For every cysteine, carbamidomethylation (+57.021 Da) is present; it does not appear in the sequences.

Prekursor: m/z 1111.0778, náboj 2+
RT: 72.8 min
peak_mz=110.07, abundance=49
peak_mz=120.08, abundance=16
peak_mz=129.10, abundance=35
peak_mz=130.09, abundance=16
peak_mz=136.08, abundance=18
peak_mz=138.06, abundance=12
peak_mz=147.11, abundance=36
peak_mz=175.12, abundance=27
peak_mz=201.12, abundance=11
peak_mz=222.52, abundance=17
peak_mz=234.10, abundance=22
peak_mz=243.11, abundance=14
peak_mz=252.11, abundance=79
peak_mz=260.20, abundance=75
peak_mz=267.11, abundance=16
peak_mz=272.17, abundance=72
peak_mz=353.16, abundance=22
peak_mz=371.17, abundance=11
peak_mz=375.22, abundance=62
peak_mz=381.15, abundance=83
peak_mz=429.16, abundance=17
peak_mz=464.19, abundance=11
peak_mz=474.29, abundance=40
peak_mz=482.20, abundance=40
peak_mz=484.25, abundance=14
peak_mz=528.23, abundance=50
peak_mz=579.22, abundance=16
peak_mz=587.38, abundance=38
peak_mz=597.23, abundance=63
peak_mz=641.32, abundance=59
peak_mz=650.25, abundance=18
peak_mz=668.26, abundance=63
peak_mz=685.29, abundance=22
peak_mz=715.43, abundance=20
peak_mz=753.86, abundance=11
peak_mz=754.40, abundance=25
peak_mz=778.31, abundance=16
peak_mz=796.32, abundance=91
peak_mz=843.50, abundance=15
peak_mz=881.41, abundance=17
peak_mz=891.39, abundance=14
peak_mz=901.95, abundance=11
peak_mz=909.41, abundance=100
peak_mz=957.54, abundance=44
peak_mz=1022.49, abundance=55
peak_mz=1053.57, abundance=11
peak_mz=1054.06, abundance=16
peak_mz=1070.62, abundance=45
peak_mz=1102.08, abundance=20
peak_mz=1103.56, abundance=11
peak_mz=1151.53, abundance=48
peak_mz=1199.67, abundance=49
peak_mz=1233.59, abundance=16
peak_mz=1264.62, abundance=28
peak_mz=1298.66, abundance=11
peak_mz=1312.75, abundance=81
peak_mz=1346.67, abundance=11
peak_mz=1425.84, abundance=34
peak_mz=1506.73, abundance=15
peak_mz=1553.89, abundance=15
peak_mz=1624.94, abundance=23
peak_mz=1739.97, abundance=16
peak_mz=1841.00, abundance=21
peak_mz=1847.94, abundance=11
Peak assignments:
ion	m/z
y1	147.11
y2	260.20
y3	375.22
y4	474.29
y5	587.38
y6	715.43
y7	843.50
y8	957.54
y9	1070.62
y10	1199.67
y11	1312.75
y12	1425.84
y13	1553.89
y14	1624.94
y15	1739.97
y16	1841.00
y18(2+)	1054.06
b3	252.11
b4	381.15
b5	482.20
b6	597.23
b7	668.26
b8	796.32
b9	909.41
b10	1022.49
b11	1151.53
b12	1264.62
b14	1506.73
b14(2+)	753.86
y1-H2O	129.10
y1-NH3	130.09
b3-H2O	234.10
b5-H2O	464.19
b6-H2O	579.22
b7-H2O	650.25
b8-H2O	778.31
b9-H2O	891.39
a4	353.16
a9	881.41
precursor-H2O(2+)	1102.08
int NQ	243.11
int HE	267.11
int NQQ	371.17
int LNQQ	484.25
imm. H	110.07
Peptide matches:
* GGHETDAQILELNQQLVDLK (prob. 99%)
Calculated mass: 2220.1386 Da; Error: +1.1 ppm; Cleavages seen: 18 of 19; From protein: Microtubule-associated protein RP/EB family member 3 (MAPRE3, Q9UPY8); Taxon: Homo sapiens; Measured neutral mass: 2220.141 Da; Residues whose order the peaks leave open: none

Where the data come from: Species of origin: Homo sapiens. Fragmentation = HCD.